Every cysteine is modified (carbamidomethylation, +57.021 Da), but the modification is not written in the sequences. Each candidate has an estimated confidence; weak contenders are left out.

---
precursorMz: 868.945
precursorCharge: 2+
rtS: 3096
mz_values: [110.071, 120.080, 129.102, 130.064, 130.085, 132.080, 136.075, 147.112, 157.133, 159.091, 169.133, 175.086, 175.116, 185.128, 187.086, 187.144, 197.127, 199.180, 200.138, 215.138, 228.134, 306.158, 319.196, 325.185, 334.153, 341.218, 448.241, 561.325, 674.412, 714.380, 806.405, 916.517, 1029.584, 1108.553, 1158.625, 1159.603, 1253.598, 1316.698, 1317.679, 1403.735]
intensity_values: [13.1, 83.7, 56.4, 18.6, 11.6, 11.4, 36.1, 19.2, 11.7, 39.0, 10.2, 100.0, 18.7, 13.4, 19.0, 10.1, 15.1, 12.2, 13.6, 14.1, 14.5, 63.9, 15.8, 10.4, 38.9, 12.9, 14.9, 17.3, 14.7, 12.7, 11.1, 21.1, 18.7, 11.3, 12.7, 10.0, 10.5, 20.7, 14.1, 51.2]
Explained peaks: 147.112 is y1 +K, 319.196 is y3 +TA, 448.241 is y4 +E, 561.325 is y5 +L, 674.412 is y6 +L, 916.517 is y8 +NQ, 1029.584 is y9 +L, 1158.625 is y10 +E, 1316.698 is y12 +GT, 1403.735 is y13 +S, 334.153 is b2 +FW, 129.102 is y1-18, 130.085 is y1-17, 200.138 is y2-18, 306.158 is a2, 228.134 is LN internal, 120.080 is F immonium, 159.091 is W immonium
Putative peptide: FWSGTELNQLLETAK
Assignment confidence: 99%
Lower-ranked matches: n/a
Modified residues: none
Chemical formula: C79H121N19O25
Calculated monoisotopic mass: 1735.8781 Da
Explained intensity: 57%
Order not shown by the fragments: F1-W2, G4-T5, N8-Q9, T13-A14

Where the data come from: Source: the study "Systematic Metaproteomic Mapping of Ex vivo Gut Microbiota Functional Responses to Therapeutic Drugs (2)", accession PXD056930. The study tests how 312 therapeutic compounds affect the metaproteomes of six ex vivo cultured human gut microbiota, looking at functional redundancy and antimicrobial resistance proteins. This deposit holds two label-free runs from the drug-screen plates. Experimental condition: organism: human gut metagenome; material: feces (ex vivo cultured gut microbiota). Proteins were digested with trypsin. Which instrument and fragmentation? Orbitrap Exploris 480 and HCD.